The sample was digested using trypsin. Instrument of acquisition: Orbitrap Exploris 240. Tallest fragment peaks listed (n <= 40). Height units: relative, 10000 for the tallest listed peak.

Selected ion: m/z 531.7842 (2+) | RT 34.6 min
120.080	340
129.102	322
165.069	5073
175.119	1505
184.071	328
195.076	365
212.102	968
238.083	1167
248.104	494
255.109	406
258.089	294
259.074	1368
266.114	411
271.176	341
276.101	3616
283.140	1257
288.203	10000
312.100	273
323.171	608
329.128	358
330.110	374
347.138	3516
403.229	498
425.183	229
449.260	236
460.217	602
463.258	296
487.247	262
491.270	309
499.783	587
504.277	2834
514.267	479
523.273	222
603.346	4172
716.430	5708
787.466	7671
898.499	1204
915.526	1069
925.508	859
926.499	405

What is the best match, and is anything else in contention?
* M(+15.99)QALVTDLR (0.99)

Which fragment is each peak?
175.12 y1, 212.10 b2-CH4SO, 248.10 a2, 258.09 b2-H2O, 259.07 b2-NH3, 271.18 y2-NH3, 276.10 b2, 283.14 b3-CH4SO, 288.20 y2, 329.13 b3-H2O, 330.11 b3-NH3, 347.14 b3, 403.23 y3, 449.26 y8-H2O(2+), 460.22 b4, 487.25 y4-NH3, 499.78 p-CH4SO(2+), 504.28 y4, 523.27 p-NH3(2+), 603.35 y5, 716.43 y6, 787.47 y7, 898.50 y8-NH3, 915.53 y8

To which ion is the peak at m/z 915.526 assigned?
The peak at m/z 915.526 is y8: the last 8 residues (QALVTDLR), charge 1+.

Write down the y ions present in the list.
y1, y2, y3, y4, y5, y6, y7 and y8.